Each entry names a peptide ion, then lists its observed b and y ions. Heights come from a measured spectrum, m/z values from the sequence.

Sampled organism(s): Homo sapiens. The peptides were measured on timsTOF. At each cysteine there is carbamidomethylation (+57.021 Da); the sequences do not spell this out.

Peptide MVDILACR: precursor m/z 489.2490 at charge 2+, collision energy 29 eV
346.143  14 b3
406.187  43 y3
519.271  57 y4
632.355  25 y5
747.382  100 y6
846.450  21 y7

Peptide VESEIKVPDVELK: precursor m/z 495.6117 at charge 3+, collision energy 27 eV
229.118  28 b2
260.197  40 y2
350.697  36 y6++
389.239  20 y3
400.232  13 y7++
445.193  25 b4
488.308  24 y4
499.264  39 b9++
520.821  62 y9++
558.277  28 b5
585.342  27 y10++
603.335  11 y5
628.858  26 y11++
686.372  11 b6
693.380  47 y12++
700.388  100 y6
785.440  14 b7
799.456  18 y7
927.551  16 y8
997.520  22 b9
1040.635  18 y9

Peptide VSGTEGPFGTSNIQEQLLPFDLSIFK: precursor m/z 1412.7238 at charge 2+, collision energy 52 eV
607.381  42 y5
722.408  100 y6
832.384  35 b9
966.529  34 y8
1079.614  33 y9
1247.590  62 b13
1577.857  31 y13

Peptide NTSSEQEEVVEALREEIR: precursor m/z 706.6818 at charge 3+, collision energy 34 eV
288.203  82 y2
390.162  56 b4
417.246  40 y3
508.280  24 y8++
557.814  40 y9++
607.349  25 y10++
671.870  42 y11++
736.391  72 y12++
776.306  42 b7
800.420  18 y13++
864.942  100 y14++
905.348  27 b8
908.458  65 y15++
951.974  60 y16++